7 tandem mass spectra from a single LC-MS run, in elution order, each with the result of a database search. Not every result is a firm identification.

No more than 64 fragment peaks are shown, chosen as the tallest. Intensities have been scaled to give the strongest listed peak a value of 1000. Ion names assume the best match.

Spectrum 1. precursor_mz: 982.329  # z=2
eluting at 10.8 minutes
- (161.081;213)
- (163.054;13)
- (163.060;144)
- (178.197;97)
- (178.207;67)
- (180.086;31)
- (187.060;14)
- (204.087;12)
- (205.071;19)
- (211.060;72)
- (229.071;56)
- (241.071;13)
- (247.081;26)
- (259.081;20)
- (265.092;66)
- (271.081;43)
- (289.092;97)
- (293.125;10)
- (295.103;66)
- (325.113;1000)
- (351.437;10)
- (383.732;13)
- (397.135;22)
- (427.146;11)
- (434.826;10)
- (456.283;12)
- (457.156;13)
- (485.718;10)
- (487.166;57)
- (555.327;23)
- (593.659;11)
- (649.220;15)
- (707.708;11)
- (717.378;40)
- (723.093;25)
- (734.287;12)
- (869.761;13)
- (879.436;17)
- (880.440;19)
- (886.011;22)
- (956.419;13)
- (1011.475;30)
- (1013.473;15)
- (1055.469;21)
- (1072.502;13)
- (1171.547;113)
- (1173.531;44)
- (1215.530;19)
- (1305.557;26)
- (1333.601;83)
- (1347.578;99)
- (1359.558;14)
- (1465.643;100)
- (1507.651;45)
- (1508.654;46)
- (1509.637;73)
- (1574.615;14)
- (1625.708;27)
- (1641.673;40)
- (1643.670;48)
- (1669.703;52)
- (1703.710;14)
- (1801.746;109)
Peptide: unknown
Precursor neutral mass: 1962.643 Da

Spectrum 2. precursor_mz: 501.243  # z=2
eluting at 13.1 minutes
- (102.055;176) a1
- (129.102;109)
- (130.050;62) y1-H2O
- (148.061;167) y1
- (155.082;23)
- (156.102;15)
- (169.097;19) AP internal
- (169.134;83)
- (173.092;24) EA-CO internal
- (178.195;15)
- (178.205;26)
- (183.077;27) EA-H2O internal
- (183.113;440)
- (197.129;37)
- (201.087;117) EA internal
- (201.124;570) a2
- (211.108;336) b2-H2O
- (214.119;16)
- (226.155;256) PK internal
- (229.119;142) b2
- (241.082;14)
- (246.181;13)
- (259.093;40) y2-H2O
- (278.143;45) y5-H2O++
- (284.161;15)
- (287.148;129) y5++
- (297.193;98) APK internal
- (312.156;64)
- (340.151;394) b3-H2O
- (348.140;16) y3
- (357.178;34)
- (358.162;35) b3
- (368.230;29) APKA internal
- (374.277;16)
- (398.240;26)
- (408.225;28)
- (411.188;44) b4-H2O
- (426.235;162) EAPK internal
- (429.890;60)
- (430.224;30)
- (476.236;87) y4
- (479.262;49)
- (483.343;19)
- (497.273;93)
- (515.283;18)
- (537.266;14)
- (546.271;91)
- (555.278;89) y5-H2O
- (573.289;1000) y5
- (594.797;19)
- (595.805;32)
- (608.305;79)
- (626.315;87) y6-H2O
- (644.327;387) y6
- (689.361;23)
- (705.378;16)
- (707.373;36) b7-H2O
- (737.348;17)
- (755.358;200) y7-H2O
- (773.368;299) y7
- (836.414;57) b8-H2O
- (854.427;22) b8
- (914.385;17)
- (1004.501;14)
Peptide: EVEAPKAEE (98%)
Modified residues: none; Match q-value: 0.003; Precursor neutral mass: 1000.471 Da; Residues whose order the peaks leave open: E1-V2, A7-E8

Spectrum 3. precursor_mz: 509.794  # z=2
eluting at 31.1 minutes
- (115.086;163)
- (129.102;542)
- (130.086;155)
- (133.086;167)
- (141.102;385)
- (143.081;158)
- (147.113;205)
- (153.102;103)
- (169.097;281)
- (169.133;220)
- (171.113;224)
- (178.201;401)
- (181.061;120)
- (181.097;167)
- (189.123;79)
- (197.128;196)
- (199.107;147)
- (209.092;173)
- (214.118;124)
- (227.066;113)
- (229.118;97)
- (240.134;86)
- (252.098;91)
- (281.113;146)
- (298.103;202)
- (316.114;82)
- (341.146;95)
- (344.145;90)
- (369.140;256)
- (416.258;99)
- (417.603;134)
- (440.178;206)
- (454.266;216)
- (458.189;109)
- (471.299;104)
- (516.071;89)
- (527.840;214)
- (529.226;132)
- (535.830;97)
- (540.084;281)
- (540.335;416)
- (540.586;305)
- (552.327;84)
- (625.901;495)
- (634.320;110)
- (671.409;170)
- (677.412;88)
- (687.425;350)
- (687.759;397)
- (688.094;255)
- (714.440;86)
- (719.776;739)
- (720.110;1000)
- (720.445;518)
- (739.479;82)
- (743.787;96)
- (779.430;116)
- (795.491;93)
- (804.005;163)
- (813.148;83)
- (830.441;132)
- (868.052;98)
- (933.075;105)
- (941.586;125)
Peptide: not identified
Precursor neutral mass: 1017.573 Da

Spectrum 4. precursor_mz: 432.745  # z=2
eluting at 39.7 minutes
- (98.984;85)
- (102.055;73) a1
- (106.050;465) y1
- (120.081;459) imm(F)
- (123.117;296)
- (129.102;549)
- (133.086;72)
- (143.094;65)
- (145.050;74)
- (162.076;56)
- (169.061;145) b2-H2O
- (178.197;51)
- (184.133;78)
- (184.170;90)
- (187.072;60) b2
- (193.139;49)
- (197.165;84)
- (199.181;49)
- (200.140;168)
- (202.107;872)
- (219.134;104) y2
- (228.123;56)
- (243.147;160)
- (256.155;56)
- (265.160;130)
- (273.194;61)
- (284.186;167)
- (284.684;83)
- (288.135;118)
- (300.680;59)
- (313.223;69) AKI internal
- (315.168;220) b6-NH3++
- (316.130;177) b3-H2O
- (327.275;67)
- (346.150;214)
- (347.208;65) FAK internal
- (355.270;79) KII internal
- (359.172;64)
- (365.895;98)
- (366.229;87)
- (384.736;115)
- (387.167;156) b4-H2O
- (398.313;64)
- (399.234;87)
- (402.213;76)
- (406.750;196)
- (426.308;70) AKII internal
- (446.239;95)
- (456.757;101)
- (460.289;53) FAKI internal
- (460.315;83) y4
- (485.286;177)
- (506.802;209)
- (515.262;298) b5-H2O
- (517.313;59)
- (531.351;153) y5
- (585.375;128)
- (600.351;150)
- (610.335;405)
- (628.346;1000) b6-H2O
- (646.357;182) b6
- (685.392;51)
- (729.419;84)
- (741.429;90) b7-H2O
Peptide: EGFAKIIS (95%)
Modified residues: none; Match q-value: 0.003; Precursor neutral mass: 863.475 Da; Residues whose order the peaks leave open: E1-G2, K5-I6

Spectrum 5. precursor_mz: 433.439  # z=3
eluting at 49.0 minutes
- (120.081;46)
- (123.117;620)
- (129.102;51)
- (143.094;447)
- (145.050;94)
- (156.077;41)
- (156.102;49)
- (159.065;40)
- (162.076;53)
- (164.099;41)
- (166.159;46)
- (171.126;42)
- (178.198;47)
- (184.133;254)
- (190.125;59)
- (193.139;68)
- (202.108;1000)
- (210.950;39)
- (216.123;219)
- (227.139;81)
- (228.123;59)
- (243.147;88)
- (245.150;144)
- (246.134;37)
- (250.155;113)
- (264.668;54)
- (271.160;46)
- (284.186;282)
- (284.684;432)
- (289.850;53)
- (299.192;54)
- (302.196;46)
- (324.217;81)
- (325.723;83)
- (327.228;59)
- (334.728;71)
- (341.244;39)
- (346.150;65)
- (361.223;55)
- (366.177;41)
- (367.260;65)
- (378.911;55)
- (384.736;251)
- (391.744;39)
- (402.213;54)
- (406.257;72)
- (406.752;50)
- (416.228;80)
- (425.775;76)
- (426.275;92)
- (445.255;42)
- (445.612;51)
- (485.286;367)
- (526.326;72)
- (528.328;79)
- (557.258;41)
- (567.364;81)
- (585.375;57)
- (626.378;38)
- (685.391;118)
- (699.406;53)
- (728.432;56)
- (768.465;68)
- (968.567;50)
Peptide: no confident match
Precursor neutral mass: 1297.295 Da

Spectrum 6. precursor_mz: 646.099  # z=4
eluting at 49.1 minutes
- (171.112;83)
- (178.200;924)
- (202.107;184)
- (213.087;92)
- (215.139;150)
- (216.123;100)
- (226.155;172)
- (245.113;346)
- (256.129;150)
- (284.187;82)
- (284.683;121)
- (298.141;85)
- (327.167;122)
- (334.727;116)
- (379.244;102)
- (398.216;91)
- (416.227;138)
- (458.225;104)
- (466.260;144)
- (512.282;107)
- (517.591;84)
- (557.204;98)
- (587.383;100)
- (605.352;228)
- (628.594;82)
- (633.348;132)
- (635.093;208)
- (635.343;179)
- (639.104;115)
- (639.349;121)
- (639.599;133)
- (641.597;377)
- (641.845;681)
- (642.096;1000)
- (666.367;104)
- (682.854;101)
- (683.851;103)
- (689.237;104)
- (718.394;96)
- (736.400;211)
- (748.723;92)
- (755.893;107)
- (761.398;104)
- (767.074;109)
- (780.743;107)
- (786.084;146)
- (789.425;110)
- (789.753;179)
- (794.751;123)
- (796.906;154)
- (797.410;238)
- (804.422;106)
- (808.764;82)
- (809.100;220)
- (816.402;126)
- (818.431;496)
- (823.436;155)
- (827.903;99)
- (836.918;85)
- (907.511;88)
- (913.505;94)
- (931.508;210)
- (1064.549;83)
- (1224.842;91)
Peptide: none found
Precursor neutral mass: 2580.367 Da

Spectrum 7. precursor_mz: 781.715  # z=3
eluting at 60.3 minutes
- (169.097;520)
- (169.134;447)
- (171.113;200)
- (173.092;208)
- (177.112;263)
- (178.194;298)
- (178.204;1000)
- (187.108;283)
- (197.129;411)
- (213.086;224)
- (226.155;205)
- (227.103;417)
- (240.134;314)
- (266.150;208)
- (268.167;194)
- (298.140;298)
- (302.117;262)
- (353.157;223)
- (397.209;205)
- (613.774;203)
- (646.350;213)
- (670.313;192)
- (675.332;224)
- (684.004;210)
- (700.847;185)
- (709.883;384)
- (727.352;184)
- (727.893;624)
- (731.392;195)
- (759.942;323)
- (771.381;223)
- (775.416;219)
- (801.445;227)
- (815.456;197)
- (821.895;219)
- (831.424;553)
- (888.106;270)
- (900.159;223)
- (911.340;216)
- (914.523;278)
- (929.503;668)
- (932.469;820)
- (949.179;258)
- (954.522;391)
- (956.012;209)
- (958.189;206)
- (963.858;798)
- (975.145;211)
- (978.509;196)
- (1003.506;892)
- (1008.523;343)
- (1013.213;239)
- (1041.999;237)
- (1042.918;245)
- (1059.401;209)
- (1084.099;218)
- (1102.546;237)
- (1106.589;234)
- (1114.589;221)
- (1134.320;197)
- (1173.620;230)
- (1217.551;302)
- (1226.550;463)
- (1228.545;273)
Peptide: unassigned
Precursor neutral mass: 2342.123 Da
Several fragments fit a peptide of similar m/z: GSHAPSGALDEFGIATGVEREEL, 3+, precursor 781.38. Ions: b4 at 353.16 | y5 at 675.33 | y7 at 831.42 | y8 at 932.47 | y9 at 1003.51 | b13 at 1226.55

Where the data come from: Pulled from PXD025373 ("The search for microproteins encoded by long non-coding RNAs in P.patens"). The sample comes from Physcomitrium patens. Conditions of this sample: material: gametophore; extract: endogenous peptides. The peptides were measured without protease digestion. Instrument: Q Exactive HF, HCD.